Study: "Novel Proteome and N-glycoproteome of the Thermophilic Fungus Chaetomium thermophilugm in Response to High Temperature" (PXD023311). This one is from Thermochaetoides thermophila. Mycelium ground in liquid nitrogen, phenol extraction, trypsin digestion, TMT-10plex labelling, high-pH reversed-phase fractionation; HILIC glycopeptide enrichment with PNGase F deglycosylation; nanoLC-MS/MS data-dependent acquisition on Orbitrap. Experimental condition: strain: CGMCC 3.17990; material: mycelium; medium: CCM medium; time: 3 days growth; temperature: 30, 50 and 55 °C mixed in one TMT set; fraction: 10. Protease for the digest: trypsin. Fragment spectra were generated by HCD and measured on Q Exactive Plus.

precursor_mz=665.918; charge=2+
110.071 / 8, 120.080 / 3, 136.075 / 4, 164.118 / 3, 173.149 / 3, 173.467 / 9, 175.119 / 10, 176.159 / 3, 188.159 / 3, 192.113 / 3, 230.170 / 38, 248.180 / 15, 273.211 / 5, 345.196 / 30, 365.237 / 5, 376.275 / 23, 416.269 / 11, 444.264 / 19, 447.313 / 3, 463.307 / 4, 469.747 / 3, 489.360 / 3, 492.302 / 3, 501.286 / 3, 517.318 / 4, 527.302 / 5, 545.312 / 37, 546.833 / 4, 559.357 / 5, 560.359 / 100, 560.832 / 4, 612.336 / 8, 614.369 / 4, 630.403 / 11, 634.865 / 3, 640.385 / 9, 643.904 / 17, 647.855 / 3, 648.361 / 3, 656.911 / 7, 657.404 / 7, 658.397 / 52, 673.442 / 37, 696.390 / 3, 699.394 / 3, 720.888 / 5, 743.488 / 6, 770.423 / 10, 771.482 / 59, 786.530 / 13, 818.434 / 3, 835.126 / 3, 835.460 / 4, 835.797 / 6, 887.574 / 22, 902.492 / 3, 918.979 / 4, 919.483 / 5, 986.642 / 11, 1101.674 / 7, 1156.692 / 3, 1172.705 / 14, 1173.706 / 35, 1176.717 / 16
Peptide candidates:
* (tmt)-DVTILPSK(tmt) 0.99
Chemical formula: C55[13C]8H109N11[15N]2O17
Calculated monoisotopic mass: 1329.8273 Da
Cleavages seen: 7 of 7
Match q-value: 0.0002
From protein: KH RNA-binding domain-containing protein (CTHT_0029580, G0S8E3)
Organism: Chaetomium thermophilum
Labelled peaks: 376.275 (y(1)), 463.307 (y(2)), 560.359 (y(3)), 673.442 (y(4)), 786.530 (y(5)), 887.574 (y(6)), 986.642 (y(7)), 345.196 (b(1)), 444.264 (b(2)), 545.312 (b(3)), 658.397 (b(4)), 771.482 (b(5)), 527.302 (b(3)-H2O), 640.385 (b(4)-H2O), 416.269 (a(2)), 517.318 (a(3)), 630.403 (a(4)), 743.488 (a(5)), 656.911 (precursor-H2O++), 657.404 (precursor-NH3++), 230.170 (cleaved tag)